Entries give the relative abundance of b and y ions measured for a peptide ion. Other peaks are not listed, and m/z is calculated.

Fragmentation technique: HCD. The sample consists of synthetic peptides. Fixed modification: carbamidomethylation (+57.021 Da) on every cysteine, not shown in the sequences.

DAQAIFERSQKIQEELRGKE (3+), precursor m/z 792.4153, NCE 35
148.06:10 y1
187.07:47 b2
276.16:6 y2
315.13:59 b3
333.18:7 y3
386.17:59 b4
499.25:7 b5
602.36:25 y5
615.35:5 y10++
694.37:8 b12++
731.40:18 y6
800.94:12 y13++
860.45:27 y7
865.46:31 y14++
939.00:100 y15++
988.51:37 y8
995.54:72 y16++
1031.06:90 y17++
1095.09:19 y18++
1101.59:24 y9
1146.55:6 b10

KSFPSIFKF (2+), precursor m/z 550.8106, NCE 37
166.09:33 y1
216.13:17 b2
294.18:100 y2
363.20:28 b3
369.71:11 y6++
441.25:44 y3
547.29:17 b5
554.33:11 y4
641.37:11 y5
660.37:39 b6
738.42:67 y6
807.44:22 b7
885.49:17 y7
972.52:22 y8

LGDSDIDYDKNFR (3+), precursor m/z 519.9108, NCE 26
171.11:7 b2
286.14:2 b3
421.71:3 y6++
436.23:2 y3
479.22:2 y7++
488.20:2 b5
535.77:7 y8++
564.33:3 y4
593.28:6 y9++
636.80:18 y10++
679.35:3 y5
694.31:35 y11++
722.82:100 y12++
842.42:4 y6
957.44:7 y7
1070.53:1 y8